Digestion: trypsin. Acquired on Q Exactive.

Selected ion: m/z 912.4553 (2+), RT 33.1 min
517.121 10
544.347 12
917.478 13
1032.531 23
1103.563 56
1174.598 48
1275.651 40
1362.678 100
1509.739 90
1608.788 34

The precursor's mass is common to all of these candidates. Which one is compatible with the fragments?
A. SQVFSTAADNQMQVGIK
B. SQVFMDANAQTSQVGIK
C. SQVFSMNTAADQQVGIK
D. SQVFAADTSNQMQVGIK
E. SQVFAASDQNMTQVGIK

(A)

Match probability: 0.99
Explained peaks:
- y13, 1362.678
- y14, 1509.739
- y10, 1103.563
- y11, 1174.598
- y12, 1275.651
- y15, 1608.788
- y9, 1032.531
- y8, 917.478
- y5, 544.347